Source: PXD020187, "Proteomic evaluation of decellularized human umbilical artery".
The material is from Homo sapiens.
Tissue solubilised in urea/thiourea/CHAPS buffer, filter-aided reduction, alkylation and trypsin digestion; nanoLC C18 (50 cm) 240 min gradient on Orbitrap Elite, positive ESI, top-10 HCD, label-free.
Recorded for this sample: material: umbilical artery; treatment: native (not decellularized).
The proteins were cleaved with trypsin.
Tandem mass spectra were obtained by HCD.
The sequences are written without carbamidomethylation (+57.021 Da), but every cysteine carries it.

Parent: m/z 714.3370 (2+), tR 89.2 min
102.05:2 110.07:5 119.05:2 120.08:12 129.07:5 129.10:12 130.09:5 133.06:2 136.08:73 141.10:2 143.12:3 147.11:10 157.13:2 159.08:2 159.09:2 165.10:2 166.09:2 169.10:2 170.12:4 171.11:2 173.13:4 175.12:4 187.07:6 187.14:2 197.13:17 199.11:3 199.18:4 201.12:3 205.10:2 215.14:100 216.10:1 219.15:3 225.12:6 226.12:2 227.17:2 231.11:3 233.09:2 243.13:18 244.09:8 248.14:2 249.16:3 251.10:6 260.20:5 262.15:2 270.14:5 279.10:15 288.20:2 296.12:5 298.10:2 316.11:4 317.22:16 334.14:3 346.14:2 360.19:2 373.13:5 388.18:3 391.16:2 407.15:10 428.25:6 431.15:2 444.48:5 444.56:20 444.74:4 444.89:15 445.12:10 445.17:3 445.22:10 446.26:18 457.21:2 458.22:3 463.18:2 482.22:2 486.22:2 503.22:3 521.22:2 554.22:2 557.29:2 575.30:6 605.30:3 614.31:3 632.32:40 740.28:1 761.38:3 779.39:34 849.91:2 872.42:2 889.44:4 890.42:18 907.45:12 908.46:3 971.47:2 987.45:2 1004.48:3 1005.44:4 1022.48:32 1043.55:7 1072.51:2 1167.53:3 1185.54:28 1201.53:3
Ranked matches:
- EIYDQFGEEGLK, probability 99%
Mods: none; Molecular formula: C64H94N14O23; Theoretical neutral mass: 1426.6616 Da; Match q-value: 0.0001; Source protein: DnaJ homolog subfamily B member 4 (DNAJB4, Q9UDY4); Location: 62-73; Measured neutral mass: 1426.659 Da; Order not shown by the fragments: E1-I2
Peak labels: 215.14 (a2), 136.08 (immonium Y), 632.32 (y6), 779.39 (y7), 1022.48 (y9), 1185.54 (y10), 243.13 (b2), 890.42 (y8-17), 446.26 (y4), 317.22 (y3), 279.10 (int YD), 120.08 (immonium F), 907.45 (y8), 129.10 (y1-18), 147.11 (y1), 407.15 (int YDQ), 445.22 (y8-18^2+), 244.09 (int DQ), 575.30 (y5), 187.07 (int GE), 251.10 (int YD-28), 225.12 (b2-18), 428.25 (y4-18), 130.09 (y1-17), 260.20 (y2), 373.13 (int GEEG), 1005.44 (y9-17), 316.11 (int GEE), 889.44 (y8-18), 334.14 (int FGE), 1167.53 (y10-18), 143.12 (int GL-28), 761.38 (y7-18), 388.18 (b3-18), 614.31 (y6-18), 171.11 (int GL), 557.29 (y5-18), 463.18 (int FGEE), 391.16 (int DQF), 298.10 (int GEE-18), 205.10 (int FG), 159.08 (int GE-28), 521.22 (b4), 554.22 (int YDQF), 102.05 (a1), 216.10 (int DQ-28)